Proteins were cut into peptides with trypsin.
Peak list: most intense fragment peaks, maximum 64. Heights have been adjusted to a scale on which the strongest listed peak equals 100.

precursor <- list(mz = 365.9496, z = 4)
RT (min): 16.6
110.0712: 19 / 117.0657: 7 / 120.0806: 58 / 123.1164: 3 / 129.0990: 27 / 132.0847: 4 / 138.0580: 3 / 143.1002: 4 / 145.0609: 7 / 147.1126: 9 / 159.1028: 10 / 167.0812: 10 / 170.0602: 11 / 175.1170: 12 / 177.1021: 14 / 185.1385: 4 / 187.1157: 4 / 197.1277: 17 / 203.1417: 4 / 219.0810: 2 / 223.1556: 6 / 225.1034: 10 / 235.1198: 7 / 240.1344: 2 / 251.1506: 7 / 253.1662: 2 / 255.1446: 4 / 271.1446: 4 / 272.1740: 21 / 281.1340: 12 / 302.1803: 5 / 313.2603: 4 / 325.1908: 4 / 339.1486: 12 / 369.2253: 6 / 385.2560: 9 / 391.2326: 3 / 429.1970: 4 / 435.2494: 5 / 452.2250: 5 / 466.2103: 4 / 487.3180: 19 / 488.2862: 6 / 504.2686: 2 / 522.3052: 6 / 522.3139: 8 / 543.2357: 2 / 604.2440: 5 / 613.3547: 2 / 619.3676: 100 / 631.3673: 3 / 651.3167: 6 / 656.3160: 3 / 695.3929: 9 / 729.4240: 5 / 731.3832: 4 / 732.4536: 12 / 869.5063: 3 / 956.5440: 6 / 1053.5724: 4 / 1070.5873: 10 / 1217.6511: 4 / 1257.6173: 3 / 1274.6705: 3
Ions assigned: 110.0712: Imm-H | 117.0657: int SG-28 | 120.0806: Imm-F | 145.0609: int SG | 175.1170: y1 | 223.1556: int HI-28 | 235.1198: int PH | 251.1506: int HI | 255.1446: y2-17 | 272.1740: y2 | 385.2560: y3 | 452.2250: int NSHI | 522.3139: y4 | 619.3676: y5 | 732.4536: y6 | 869.5063: y7 | 956.5440: y8 | 1053.5724: y9-17 | 1070.5873: y9 | 1217.6511: y10 | 1274.6705: y11
Suggested sequence: VSGFNSHIPHIPR - 0.99
Elemental formula: C66H101N21O17 | Monoisotopic mass: 1459.7684 Da | Mass error: +0.6 ppm | Cleavages seen: 11 of 12 | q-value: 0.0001 | Residues whose order the peaks leave open: V1-S2